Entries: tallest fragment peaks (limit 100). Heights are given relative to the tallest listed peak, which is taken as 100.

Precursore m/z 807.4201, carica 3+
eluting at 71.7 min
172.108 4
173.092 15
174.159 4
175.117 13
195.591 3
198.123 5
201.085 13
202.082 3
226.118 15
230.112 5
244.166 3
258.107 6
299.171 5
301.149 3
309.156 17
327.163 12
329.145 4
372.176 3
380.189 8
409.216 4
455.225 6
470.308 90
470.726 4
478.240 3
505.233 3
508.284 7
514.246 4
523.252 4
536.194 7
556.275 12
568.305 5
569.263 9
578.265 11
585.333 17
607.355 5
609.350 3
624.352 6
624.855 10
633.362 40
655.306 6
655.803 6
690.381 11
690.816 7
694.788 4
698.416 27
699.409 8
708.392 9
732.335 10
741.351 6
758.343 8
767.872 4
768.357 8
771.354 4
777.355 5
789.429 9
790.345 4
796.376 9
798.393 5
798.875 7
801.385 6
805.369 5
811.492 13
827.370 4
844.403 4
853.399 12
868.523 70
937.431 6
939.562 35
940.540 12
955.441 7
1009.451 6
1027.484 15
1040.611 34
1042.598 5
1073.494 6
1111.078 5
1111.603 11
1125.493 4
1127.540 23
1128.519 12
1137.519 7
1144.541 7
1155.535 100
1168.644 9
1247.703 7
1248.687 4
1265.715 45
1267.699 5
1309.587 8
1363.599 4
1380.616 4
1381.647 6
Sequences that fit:
  AEGAARPAESSQPGATAGLLDPVVR: high
Modified residues: none | Matched intensity: 73% | Bond coverage: 16 of 24 | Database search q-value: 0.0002 | Peptide ends: one end was not made by the enzyme | Order not shown by the fragments: A1-E2, A5-R6, P7-S10, P13-G14, P22-V24
Ion assignments: 175.117 y1 | 470.308 y4 | 585.333 y5 | 698.416 y6 | 811.492 y7 | 868.523 y8 | 939.562 y9 | 1040.611 y10 | 1265.715 y13 | 633.362 y13++ | 201.085 b2 | 258.107 b3 | 329.145 b4 | 556.275 b6 | 470.726 b10++ | 1027.484 b11 | 514.246 b11++ | 1155.535 b12 | 578.265 b12++ | 655.306 b14++ | 690.816 b15++ | 741.351 b16++ | 805.369 b18++ | 568.305 y5-NH3 | 1247.703 y13-H2O | 1248.687 y13-NH3 | 624.352 y13-H2O++ | 624.855 y13-NH3++ | 1009.451 b11-H2O | 505.233 b11-H2O++ | 1137.519 b12-H2O | 569.263 b12-H2O++ | 1363.599 b15-NH3 | 732.335 b16-H2O++ | 767.872 b17-H2O++ | 768.357 b17-NH3++ | 796.376 b18-H2O++ | 853.399 b19-NH3++ | 173.092 a2 | 230.112 a3 | 301.149 a4 | 1127.540 a12 | 198.123 int QP-CO | 226.118 int QP | 327.163 int PGAT | 455.225 int PGATAG | 655.803 b14++ 13C

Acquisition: The sample was obtained from Cricetulus griseus. Recorded for this sample: strain: CHO-K1 (monoclonal antibody producing); material: cells; medium: SFM-II; treatment: 37 °C (no shift). The protease used was trypsin. Tandem mass spectra were obtained on Orbitrap Eclipse by means of HCD fragmentation.